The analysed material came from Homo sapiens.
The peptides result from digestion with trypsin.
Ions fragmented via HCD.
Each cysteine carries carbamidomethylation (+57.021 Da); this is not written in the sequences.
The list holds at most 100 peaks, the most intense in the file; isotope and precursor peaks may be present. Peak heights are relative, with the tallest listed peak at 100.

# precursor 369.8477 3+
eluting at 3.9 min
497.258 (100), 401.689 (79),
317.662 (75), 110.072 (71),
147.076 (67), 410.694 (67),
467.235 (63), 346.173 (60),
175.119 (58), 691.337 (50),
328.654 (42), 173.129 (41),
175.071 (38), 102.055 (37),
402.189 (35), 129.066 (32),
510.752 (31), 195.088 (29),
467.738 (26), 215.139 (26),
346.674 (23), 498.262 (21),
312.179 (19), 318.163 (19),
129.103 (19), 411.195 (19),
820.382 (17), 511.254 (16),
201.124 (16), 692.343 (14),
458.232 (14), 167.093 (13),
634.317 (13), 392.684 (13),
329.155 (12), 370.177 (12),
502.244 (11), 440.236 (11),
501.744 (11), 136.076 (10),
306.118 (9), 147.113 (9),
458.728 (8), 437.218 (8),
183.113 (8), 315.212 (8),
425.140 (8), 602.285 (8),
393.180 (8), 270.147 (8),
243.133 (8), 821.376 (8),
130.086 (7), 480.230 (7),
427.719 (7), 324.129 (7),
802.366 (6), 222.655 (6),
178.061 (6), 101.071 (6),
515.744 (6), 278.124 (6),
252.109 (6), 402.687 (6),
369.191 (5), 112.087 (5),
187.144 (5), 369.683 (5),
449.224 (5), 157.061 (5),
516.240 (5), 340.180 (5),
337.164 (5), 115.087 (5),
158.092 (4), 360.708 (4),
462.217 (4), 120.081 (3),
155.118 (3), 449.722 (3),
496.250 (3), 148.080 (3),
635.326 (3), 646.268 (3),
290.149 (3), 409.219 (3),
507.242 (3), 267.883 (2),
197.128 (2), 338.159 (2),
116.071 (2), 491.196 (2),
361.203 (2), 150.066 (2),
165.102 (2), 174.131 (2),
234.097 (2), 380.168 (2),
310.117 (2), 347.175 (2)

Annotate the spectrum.
imm Q 101.071, imm E 102.055, imm H 110.072, imm R-NH3 112.087, a2+ 147.076, a2+ M+1 148.080, b2-H2O+ 157.061, y1-NH3+ 158.092, internal-GH-CO 167.093, internal-SL-CO 173.129, internal-SL-CO M+1 174.131, b2+ 175.071, y1+ 175.119, internal-SL-H2O 183.113, internal-GH 195.088, internal-SL 201.124, internal-LE-CO 215.139, internal-LE 243.133, internal-GHG 252.109, b3-H2O+ 270.147, internal-EGH-H2O 306.118, y2+ 312.179, y5++ 317.662, y5++ M+1 318.163, internal-EGH 324.129, y6++ 346.173, y6++ M+1 346.674, y6++ M+2 347.175, internal-GHGQ 380.168, y7-H2O++ 401.689, y7-H2O++ M+1 402.189, y7-H2O++ M+2 402.687, y7++ 410.694, y7++ M+1 411.195, internal-LEGH 437.218, y3+ 440.236, y8-H2O++ 458.232, y8++ 467.235, y8++ M+1 467.738, y4-NH3+ 480.230, y4+ 497.258, y4+ M+1 498.262, y9-H2O++ 501.744, y9-NH3++ 502.244, y9++ 510.752, y9++ M+1 511.254, y5+ 634.317, y5+ M+1 635.326, y6+ 691.337, y6+ M+1 692.343, y7-H2O+ 802.366, y7+ 820.382

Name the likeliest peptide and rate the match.
SSLEGHGQHR (prob. 99%)

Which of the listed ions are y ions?
y1, y2, y3, y4, y5, y6, y7, y8 and y9.

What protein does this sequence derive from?
FERM, ARHGEF and pleckstrin domain-containing protein 2 (FARP2, O94887), residues 895 to 904.

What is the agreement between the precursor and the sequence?
The expected m/z is 369.8478, making the error -0.4 ppm.

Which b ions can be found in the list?
b2.